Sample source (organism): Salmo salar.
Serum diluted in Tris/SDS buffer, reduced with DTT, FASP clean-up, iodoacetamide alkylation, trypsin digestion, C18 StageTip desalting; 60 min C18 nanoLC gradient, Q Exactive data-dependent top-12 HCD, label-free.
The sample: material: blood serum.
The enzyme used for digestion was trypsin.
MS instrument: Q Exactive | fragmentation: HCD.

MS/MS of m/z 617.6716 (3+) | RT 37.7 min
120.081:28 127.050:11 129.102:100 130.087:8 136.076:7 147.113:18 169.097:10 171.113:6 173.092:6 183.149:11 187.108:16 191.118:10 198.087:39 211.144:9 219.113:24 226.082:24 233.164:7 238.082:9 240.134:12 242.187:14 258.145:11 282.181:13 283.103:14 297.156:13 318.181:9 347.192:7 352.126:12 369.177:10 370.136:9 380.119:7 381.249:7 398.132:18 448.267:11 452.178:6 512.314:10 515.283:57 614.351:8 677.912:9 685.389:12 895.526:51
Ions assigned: 147.113 [y1 +K] | 347.192 [y3 +AE] | 515.283 [y5 +PA] | 258.145 [y5(2+)] | 614.351 [y6 +V] | 685.389 [y7 +A] | 895.526 [y9 +PL] | 448.267 [y9(2+)] | 512.314 [y10(2+) +K] | 677.912 [y13(2+) +AFI] | 226.082 [b3 +D(-h2o)GA] | 283.103 [b4 +G] | 398.132 [b5 +D] | 129.102 [y1-H2O] | 130.087 [y1-NH3] | 380.119 [b5-H2O] | 127.050 [a2] | 198.087 [a3] | 370.136 [a5] | 169.097 [PA internal] | 171.113 [VA internal] | 183.149 [PL-CO internal] | 191.118 [AF-CO internal] | 211.144 [PL internal] | 219.113 [AF internal] | 240.134 [PAA internal] | 242.187 [IK internal] | 282.181 [PLA internal] | 318.181 [VAF internal] | 369.177 [PAAE internal] | 381.249 [PLAV internal] | 120.081 [Imm-F]
First choice: D(-h2o)GAGDVAFIKPLAVPAAEK
How sure: leaning
Neutral mass: 1849.993 Da